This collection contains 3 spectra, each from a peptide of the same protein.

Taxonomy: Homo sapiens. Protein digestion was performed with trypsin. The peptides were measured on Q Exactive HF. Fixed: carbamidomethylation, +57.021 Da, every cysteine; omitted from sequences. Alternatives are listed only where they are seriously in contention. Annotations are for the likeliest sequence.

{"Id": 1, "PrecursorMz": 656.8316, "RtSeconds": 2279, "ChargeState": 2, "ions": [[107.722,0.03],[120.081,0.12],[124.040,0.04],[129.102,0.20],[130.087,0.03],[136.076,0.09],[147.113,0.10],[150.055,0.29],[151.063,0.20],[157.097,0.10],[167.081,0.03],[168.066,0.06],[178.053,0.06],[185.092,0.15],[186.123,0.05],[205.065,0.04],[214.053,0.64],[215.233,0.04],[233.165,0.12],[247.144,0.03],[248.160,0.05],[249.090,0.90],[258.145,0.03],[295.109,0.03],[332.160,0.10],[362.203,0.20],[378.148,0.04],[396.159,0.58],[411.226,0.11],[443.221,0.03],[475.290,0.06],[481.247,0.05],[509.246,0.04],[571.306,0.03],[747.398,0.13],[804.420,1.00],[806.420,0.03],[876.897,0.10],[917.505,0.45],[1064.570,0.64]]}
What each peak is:
ion	m/z
y1 +K	147.11
y3 +SQ	362.20
y4 +L	475.29
y7 +GSQ	747.40
y8 +G	804.42
y9 +I	917.51
y10 +F	1064.57
b2 +TM[+15.9949]	249.09
b3 +F	396.16
b4 +I	509.25
y1-H2O	129.10
y1-NH3	130.09
y2-NH3	258.15
b2-CH4SO	185.09
b3-CH4SO	332.16
b3-H2O	378.15
a4	481.25
int M[+15.9949]F	295.11
imm. F	120.08
Best hit: TM[+15.9949]FIGGSQLSQK - confident, 99%

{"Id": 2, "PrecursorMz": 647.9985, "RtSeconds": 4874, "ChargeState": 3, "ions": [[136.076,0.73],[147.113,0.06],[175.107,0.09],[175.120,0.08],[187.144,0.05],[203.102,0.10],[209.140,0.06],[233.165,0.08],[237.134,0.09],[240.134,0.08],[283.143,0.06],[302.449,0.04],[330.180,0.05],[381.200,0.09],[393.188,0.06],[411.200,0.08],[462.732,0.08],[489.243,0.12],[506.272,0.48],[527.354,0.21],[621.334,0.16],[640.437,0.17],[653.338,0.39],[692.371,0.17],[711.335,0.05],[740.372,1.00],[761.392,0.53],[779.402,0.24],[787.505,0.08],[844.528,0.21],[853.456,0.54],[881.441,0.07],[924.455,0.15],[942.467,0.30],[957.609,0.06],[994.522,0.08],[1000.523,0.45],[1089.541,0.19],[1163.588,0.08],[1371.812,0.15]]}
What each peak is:
ion	m/z
y1 +R	175.12
y4 +PYA	506.27
y5 +F	653.34
y6 +S	740.37
y7 +L	853.46
y8 +F	1000.52
y9 +Y	1163.59
b2 +HV	237.13
b4 +SS	411.20
b6 +PL	621.33
b7 +A	692.37
b8 +S	779.40
b9 +Y	942.47
b10 +F	1089.54
y4-NH3	489.24
b4-H2O	393.19
b8-H2O	761.39
b8-H2O(2+)	381.20
b9-H2O	924.46
b9-H2O(2+)	462.73
a2	209.14
imm. Y	136.08
Best hit: HVSSPLASYFLSFPYAR - confident, 99%

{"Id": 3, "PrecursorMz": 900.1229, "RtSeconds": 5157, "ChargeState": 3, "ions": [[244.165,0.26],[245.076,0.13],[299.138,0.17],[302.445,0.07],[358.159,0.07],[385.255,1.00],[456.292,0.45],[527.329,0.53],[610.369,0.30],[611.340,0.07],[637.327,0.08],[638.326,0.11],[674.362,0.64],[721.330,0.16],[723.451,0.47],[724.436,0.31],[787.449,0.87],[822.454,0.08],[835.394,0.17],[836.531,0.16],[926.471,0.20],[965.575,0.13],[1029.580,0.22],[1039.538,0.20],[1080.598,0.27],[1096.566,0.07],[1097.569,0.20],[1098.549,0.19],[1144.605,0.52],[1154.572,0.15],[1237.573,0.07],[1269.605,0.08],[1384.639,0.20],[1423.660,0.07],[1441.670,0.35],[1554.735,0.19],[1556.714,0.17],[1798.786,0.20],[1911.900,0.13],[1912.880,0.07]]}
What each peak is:
ion	m/z
y3 +PLR	385.26
y4 +A	456.29
y5 +A	527.33
y6 +M[+15.9949]	674.36
y7 +I	787.45
y9 +EI	1029.58
y10 +D	1144.61
b6	611.34
b9 +LSD	926.47
b10 +L	1039.54
b11 +D	1154.57
b12 +D	1269.61
b13 +D	1384.64
b14 +G	1441.67
b14(2+)	721.33
b15 +L	1554.74
b16(2+) +D	835.39
b17 +E	1798.79
b18 +I	1911.90
y6-CH4SO	610.37
y7-CH4SO	723.45
y8-CH4SO	836.53
y9-CH4SO	965.58
y10-CH4SO	1080.60
b14-H2O	1423.66
int DE	245.08
int LDE	358.16
Best hit: FGGVLHLSDLDDDGLDEIIM[+15.9949]AAPLR - fairly confident, 90%

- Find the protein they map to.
  Phosphatidylinositol-glycan-specific phospholipase D (GPLD1, P80108).

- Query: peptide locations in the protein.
  TMFIGGSQLSQK (352-363), HVSSPLASYFLSFPYAR (364-380), FGGVLHLSDLDDDGLDEIIMAAPLR (718-742).

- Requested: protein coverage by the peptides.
  54/840 residues (6%).